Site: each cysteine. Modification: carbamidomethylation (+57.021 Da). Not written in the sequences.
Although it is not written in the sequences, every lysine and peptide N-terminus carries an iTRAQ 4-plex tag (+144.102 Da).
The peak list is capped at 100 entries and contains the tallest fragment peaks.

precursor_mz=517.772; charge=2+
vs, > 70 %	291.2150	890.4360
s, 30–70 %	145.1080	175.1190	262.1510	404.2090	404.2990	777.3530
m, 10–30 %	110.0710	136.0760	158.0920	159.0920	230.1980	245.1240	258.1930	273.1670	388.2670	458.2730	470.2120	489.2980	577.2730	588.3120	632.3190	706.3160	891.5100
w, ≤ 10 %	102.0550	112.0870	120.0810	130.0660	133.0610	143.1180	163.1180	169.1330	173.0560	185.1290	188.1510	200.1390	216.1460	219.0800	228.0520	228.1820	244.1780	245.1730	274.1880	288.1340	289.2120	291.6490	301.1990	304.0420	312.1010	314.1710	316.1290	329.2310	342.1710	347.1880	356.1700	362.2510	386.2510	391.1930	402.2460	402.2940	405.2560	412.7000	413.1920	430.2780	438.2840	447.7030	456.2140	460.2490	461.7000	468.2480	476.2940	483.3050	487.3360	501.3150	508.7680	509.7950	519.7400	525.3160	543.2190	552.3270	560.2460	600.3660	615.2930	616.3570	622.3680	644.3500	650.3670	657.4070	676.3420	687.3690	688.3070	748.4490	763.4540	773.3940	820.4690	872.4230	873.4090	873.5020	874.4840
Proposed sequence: LAEWESR
ID confidence: 0.99
Modified residues: only the fixed ones; Chemical formula: C43[13C]3H71N12[15N]O14; Cleavages seen: 6 of 6; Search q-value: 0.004; Organism: Mus musculus; Precursor neutral mass: 1033.529 Da; Order not fixed by the main ion series: none
Interpreted peaks: E immonium (102.0550); R-17 immonium (112.0870); tag ion (145.1080); y1-17 (158.0920); W immonium (159.0920); y1 (175.1190); a1 (230.1980); y2-17 (245.1240); b1 (258.1930); y2 (262.1510); b2 (329.2310); y3 (391.1930); a3 (430.2780); b3 (458.2730); p-18^2 (508.7680); y4-17 (560.2460); y4 (577.2730); a4 (616.3570); b4 (644.3500); y5-18 (688.3070); y5 (706.3160); b5 (773.3940); y6 (777.3530)

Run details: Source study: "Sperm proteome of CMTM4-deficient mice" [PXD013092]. Origin (species): Mus musculus. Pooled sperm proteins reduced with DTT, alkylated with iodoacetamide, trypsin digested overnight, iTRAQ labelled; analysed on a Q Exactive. Experimental condition: material: sperm; itraq mix: Cmtm4 knockout and wild type. The protease used was trypsin. Instrument of acquisition: Q Exactive.